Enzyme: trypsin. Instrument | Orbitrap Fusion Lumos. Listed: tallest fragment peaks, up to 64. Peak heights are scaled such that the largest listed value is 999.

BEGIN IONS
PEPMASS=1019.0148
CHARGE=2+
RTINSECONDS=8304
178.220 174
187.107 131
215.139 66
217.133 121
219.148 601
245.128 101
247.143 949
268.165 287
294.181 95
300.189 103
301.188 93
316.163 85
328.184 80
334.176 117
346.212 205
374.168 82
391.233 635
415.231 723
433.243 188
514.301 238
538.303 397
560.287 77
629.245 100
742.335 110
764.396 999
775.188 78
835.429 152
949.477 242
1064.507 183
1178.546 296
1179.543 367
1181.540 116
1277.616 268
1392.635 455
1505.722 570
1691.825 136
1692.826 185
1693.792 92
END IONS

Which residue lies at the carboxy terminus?
Lysine, K.

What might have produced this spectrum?
VFVSVLDVNDNAPEFPFK
Confidence in the match: very strong

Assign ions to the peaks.
y2: 294.181
y3: 391.233
y4: 538.303
y6: 764.396
y7: 835.429
y8: 949.477
y9: 1064.507
y10: 1178.546
y11: 1277.616
y12: 1392.635
y13: 1505.722
y15: 1691.825
b2: 247.143
b3: 346.212
b4: 433.243
b4-H2O: 415.231
b5-H2O: 514.301
a2: 219.148
internal VS: 187.107
internal FP-CO: 217.133
internal FP: 245.128
internal SVL: 300.189
internal FVS-H2O: 316.163
internal VLD: 328.184
internal FVS: 334.176
internal PEF: 374.168
y10 isotope: 1179.543
y15 isotope: 1692.826

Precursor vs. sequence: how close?
Since the calculated m/z is 1019.0200, the error works out to -5.1 ppm.

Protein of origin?
Cadherin-related family member 5 (CDHR5, Q9HBB8), residues 110 to 127.